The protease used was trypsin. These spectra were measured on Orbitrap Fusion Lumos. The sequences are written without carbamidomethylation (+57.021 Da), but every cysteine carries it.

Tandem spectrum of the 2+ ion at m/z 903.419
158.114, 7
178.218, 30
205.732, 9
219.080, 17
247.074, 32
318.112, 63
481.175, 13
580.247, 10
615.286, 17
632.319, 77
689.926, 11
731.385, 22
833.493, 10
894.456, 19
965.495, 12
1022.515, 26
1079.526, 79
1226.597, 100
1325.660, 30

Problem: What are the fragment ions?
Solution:
| m/z | ion |
|---|---|
| 632.319 | y5 |
| 731.385 | y6 |
| 894.456 | y7 |
| 965.495 | y8 |
| 1022.515 | y9 |
| 1079.526 | y10 |
| 1226.597 | y11 |
| 1325.660 | y12 |
| 247.074 | b2 |
| 318.112 | b3 |
| 481.175 | b4 |
| 580.247 | b5 |
| 615.286 | y5-NH3 |
| 219.080 | a2 |

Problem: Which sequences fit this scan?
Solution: DMAYVFGGAYVPLSCR
ID confidence: very strong, 99%

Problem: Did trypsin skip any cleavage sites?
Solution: Count: 0.